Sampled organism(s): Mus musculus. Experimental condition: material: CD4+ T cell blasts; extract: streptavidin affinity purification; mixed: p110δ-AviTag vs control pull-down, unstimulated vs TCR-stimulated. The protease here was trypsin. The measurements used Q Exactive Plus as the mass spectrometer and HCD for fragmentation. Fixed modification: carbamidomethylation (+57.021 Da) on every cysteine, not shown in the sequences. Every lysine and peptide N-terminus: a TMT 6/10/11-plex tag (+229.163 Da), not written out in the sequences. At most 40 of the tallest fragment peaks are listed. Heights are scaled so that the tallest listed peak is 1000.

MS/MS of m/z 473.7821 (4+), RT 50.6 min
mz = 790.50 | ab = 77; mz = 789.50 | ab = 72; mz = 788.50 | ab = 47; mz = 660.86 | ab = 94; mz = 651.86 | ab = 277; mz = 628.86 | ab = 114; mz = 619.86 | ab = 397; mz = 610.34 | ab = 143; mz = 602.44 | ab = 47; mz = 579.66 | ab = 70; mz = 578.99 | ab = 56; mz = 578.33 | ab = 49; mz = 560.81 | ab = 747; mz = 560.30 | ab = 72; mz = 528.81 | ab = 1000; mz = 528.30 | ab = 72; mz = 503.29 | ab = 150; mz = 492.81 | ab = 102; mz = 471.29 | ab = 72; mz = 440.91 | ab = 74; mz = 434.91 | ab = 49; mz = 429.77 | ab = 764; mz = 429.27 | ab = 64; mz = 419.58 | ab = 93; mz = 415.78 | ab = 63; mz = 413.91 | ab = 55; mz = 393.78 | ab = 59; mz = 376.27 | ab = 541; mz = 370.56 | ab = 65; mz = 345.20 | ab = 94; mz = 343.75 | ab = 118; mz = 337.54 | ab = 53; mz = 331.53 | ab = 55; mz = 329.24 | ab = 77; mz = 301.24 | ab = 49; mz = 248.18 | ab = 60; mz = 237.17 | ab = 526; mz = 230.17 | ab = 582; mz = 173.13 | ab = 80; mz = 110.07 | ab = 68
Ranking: {"VKGDM[+15.9949]DVTVPK": "99%"}
Calculated monoisotopic mass: 1891.1057 Da
Cleavages seen: 9 of 10
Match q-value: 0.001
Taxon: Mus musculus
Neutral mass: 1891.099 Da
Residues whose order the peaks leave open: G3-D4
Identified fragments: b4^2 = 429.77, b6^2 = 560.81, tag ion = 230.17, y1 = 376.27, y2^2 = 237.17, b8-18^2 = 651.86, b5^2 = 503.29, b7^2 = 610.34, b2^2 = 343.75, b8^2 = 660.86, b1 = 329.24, a1 = 301.24